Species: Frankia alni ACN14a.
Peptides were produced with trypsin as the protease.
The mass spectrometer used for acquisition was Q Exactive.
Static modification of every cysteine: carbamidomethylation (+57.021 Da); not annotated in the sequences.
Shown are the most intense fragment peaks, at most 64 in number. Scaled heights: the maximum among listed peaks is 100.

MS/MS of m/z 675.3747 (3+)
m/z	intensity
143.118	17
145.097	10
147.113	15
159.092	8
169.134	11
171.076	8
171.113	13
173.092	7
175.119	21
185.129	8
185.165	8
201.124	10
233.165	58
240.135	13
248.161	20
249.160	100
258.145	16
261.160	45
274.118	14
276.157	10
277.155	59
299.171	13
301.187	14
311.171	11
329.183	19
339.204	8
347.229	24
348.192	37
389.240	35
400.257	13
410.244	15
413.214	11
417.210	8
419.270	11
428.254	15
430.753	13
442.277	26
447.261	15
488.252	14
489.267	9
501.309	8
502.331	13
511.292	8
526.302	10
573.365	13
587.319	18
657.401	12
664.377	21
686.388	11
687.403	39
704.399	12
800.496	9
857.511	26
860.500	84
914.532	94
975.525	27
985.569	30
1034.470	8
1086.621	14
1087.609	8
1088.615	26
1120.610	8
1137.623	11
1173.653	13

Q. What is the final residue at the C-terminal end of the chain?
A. The residue is lysine (K).

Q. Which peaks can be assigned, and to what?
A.
y1 +K 147.113
y2 +E 276.157
y3 +L 389.240
y4 +I 502.331
y5 +A 573.365
y6 +N 687.403
y7 +I 800.496
y8 +G 857.511
y9 +G 914.532
y10 +A 985.569
y11 +T 1086.621
y12 +S 1173.653
b2 +YL 277.155
b3 +A 348.192
b4 +V 447.261
b7 +VSA 704.399
y2-H2O 258.145
b7-H2O 686.388
a2 249.160
internal AV-CO 143.118
internal TA-CO 145.097
internal AV 171.113
internal TA 173.092
internal LA 185.129
internal INA 299.171

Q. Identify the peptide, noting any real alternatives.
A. YLAVVSAFSTAGGINAILEK, firm

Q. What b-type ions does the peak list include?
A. b2, b3, b4 and b7.

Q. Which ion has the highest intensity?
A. Ion a2 is the peak at m/z 249.160: the first 2 residues (YL), charge 1+, minus CO.